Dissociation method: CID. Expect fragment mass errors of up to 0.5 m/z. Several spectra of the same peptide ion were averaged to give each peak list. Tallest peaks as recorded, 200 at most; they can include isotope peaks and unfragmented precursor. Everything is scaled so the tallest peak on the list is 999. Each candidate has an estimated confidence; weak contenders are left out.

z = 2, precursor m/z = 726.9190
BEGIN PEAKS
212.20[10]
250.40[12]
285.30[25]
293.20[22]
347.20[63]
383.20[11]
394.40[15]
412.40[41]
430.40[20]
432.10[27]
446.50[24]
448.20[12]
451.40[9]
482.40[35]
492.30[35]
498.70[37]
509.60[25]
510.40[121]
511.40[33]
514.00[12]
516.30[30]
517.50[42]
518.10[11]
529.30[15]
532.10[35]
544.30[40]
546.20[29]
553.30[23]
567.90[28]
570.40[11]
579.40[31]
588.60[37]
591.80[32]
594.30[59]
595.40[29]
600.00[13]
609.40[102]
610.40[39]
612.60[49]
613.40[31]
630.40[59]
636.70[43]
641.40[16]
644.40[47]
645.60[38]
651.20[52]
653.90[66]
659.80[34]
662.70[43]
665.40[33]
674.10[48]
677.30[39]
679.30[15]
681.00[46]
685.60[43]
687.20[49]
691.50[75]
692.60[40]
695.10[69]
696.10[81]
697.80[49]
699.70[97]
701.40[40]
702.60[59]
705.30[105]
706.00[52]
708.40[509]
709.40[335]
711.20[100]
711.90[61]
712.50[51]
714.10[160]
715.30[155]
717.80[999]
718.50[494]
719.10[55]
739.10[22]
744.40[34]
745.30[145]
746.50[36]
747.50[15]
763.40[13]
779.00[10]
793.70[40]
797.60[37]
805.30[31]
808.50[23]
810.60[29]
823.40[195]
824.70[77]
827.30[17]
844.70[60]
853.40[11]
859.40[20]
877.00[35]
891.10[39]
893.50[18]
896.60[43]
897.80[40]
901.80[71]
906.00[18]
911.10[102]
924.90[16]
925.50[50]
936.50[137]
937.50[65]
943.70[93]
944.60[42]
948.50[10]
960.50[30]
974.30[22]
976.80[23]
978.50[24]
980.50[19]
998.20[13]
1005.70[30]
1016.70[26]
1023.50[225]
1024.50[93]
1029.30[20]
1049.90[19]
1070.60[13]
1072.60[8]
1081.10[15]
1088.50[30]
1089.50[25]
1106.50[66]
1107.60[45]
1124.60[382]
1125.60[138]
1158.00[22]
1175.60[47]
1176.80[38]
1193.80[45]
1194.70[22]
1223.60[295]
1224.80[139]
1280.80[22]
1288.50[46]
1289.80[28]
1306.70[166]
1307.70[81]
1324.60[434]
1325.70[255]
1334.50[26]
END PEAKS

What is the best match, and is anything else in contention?
  KTVTSLDVVYSLK	99%

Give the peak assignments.
347.20 y3
510.40 y4
511.40 y4 iso1
609.40 y5
610.40 y5 iso1
630.40 b6
708.40 y6
717.80 precursor-H2O++
745.30 b7
823.40 y7
925.50 b9-H2O
936.50 y8
937.50 y8 iso1
943.70 b9
944.60 b9 iso1
1023.50 y9
1024.50 y9 iso1
1088.50 b10-H2O
1124.60 y10
1125.60 y10 iso1
1175.60 b11-H2O
1223.60 y11
1306.70 b12
1324.60 y12
1325.70 y12 iso1

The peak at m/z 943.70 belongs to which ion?
At m/z 943.70: b9, corresponding to the first 9 residues (KTVTSLDVV), charge 1+.

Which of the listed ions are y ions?
y3, y4, y5, y6, y7, y8, y9, y10, y11 and y12.